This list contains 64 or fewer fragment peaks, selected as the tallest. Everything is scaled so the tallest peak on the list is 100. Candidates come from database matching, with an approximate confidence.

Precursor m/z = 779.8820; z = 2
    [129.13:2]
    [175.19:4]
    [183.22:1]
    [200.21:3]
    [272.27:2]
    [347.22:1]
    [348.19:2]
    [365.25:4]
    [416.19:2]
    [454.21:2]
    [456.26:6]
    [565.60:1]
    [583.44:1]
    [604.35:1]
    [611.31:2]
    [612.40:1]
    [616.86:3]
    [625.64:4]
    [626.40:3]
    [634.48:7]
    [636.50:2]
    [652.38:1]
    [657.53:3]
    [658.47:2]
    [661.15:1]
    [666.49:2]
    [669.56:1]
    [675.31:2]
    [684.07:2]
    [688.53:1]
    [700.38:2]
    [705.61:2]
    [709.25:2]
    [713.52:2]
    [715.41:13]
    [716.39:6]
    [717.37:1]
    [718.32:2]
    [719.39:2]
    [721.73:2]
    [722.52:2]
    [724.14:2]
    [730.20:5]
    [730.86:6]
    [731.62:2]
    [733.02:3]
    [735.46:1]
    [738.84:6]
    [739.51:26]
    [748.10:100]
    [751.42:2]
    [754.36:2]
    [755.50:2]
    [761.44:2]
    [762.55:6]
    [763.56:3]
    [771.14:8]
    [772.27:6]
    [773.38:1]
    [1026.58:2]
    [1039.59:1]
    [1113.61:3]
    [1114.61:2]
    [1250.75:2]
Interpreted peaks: {"y1 +R": 175.19, "y2 +P": 272.27, "y4 +PS": 456.26, "y12++": 715.41, "b3 +QVH": 365.25, "y11-H2O++": 657.53, "a2": 200.21, "prec-H2O++": 771.14}
Putative IDs:
1. QVHSNSFM(ox)RPSPR (high, 90%)
PTMs: oxidation on M8
Molecular formula: C65H103N23O20S
Calculated monoisotopic mass: 1557.7470 Da
Error: +1.5 ppm
Share of listed intensity explained: 14%
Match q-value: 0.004
Protein: Cell shape-determining protein MreB (mreB, P0A9X4)
Neutral mass: 1557.749 Da
Order not fixed by the main ion series: V2-H3, S4-R9, P10-S11

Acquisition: The sample is from Escherichia coli. Sample conditions: material: cell pellet; medium: Mueller-Hinton II broth; time: overnight culture. Digestion of the proteins employed trypsin. Fragmentation was carried out by HCD, with Orbitrap Fusion Lumos as the instrument. Low-resolution MS/MS; allow 0.5 m/z on fragment masses.